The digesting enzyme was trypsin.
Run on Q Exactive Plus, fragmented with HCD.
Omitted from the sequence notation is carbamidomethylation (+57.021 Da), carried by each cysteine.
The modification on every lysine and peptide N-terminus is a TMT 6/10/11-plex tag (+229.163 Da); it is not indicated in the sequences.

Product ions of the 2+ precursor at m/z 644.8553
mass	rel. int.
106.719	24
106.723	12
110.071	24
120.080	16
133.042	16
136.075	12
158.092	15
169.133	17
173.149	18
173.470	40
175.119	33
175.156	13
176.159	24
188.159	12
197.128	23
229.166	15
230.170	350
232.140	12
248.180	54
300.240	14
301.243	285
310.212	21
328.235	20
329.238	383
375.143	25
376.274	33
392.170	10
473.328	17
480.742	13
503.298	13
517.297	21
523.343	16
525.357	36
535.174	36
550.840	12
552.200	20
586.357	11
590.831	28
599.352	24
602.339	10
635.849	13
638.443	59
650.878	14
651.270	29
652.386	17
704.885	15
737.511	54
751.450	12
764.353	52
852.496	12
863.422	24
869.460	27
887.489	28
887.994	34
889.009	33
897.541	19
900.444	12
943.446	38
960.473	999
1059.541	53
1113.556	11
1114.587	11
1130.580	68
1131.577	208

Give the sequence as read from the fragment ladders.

At charge 2+, a precursor m/z of 644.8553 gives a neutral mass of 1287.696 Da.

The y-ion series, read from the C-terminus, with a start of 19.018 (water plus a proton):
y1 175.119: +156.101 = R
y2 232.140: +57.021 = G
y3 392.170: +160.030 = C(+57.02)
y4 552.200: +160.030 = C(+57.02)
y5 651.270: +99.070 = V
y6 764.353: +113.083 = L/I
y7 863.422: +99.069 = V
y8 960.473: +97.051 = P
From the final y ion to the whole peptide (MH+): 328.23 = V with the terminal +229.16

b series, N-terminal end first, starting from the mass of a proton (1.007):
b1 329.238: +328.231 = V with the terminal +229.16
b3 525.357: +196.119 = a gap that fits P + V (order open)
b4 638.443: +113.086 = L/I
b5 737.511: +99.068 = V
b6 897.541: +160.030 = C(+57.02)
b8 1114.587: +217.046 = a gap that fits C(+57.02) + G (order open)
From: last b ion; to: whole peptide (MH+ - H2O); difference: 156.11 = R

We match the spectrum to VPVLVCCGR, calculated mass 1287.699 Da. The mass differences alone cannot distinguish L from I.

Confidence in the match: very high
Labelled peaks: 175.12 y(1); 232.14 y(2); 392.17 y(3); 552.20 y(4); 651.27 y(5); 764.35 y(6); 863.42 y(7); 960.47 y(8); 480.74 y(8)^2; 329.24 b(1); 525.36 b(3); 638.44 b(4); 737.51 b(5); 897.54 b(6); 1114.59 b(8); 158.09 y(1)-17; 375.14 y(3)-17; 535.17 y(4)-17; 943.45 y(8)-17; 301.24 a(1); 635.85 prec-18^2; 169.13 int PV-28; 197.13 int PV; 310.21 int PVL; 133.04 imm. C(cam); 230.17 intact tag